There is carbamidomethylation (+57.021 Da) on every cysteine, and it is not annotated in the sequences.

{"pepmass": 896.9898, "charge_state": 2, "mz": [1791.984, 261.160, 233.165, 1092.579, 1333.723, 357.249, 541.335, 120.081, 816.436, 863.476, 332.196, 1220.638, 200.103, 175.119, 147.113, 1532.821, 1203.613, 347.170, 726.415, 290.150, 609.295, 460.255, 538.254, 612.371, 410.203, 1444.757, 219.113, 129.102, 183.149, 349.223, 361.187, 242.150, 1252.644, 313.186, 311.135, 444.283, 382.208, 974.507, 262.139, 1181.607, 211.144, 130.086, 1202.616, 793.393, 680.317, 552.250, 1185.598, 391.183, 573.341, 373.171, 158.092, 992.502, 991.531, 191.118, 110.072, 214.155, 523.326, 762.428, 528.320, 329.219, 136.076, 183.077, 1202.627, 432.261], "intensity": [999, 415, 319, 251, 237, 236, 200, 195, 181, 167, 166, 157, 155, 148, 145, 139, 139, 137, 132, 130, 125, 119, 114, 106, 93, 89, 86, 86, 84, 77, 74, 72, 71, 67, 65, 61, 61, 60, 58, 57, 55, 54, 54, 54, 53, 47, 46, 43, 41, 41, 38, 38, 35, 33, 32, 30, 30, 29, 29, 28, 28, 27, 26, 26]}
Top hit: LFAQLQTQHNAPSPIK (almost certain, 99%)
Formula: C81H129N23O23
Calculated monoisotopic mass: 1791.9632 Da
Precursor error: +1.0 ppm
Explained intensity: 63%
Backbone bonds with an ion: 13 of 15
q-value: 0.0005
Order not shown by the fragments: L1-F2, P14-I15
Matched peaks:
y1 147.113
y3 357.249
y4 444.283
y5 541.335
y6 612.371
y7 726.415
y8 863.476
y9 991.531
y10 1092.579
y11 1220.638
y12 1333.723
y14 1532.821
b2 261.160
b3 332.196
b4 460.255
b5 573.341
b10 1181.607
b11 1252.644
y1-H2O 129.102
y1-NH3 130.086
y5-H2O 523.326
y9-NH3 974.507
y11-H2O 1202.627
y11-NH3 1203.613
y13-NH3 1444.757
a2 233.165
a4 432.261
internal-PI-CO 183.149
internal-FA-CO 191.118
internal-AQ 200.103
internal-PI 211.144
internal-QL-CO 214.155
internal-FA 219.113
internal-QL 242.150
internal-AQL 313.186
internal-FAQ 347.170
imm H 110.072
imm F 120.081

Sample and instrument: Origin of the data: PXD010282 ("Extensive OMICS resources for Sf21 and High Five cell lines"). Species listed for the study: Spodoptera frugiperda and Trichoplusia ni. Recorded for this sample: strain: Sf21; material: cells; extract: tryptic peptides, high pH reversed-phase prefractionated; method: MaxQuant Andromeda peak list, HCD FTMS. For digestion, trypsin was used. Charge deconvolution was applied to those fragments whose charge was readable.